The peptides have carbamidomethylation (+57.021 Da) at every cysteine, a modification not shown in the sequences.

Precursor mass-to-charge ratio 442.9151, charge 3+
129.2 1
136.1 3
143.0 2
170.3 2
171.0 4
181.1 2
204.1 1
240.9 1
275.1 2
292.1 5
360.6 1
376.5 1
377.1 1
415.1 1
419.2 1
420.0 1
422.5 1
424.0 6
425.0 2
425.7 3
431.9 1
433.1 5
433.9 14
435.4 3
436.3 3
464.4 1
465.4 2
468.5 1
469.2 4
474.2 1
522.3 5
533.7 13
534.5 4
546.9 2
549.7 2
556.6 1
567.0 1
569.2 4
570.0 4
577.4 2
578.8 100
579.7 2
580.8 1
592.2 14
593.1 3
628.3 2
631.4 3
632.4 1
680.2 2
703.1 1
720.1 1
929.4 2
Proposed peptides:
  AVINPEKIKEGE 99%
Modifications: none; Elemental formula: C58H99N15O20; Precursor error: +3.3 ppm; Explained intensity: 45%; Cleavages seen: 3 of 11; Protein's organism: Trichococcus patagoniensis; Observed mass: 1325.723 Da; Order taken from the database: A1-V2, P5-E12
Ion assignments: y8++ at 465.4, y9++ at 522.3, y10++ at 578.8, b2 at 171.0

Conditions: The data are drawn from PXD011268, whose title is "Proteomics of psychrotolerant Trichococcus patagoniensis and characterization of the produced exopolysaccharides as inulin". Derived from Trichococcus patagoniensis. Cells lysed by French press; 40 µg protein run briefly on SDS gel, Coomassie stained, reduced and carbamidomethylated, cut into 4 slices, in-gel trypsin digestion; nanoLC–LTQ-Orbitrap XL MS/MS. Recorded for this sample: strain: DSM 18806T; material: cells; treatment: growth at 0 °C; extract: French press lysate, in-gel tryptic digest; fraction: gel slice b. Protease used: trypsin. Method used for fragmentation: CID. Low-resolution MS/MS; allow 0.5 m/z on fragment masses.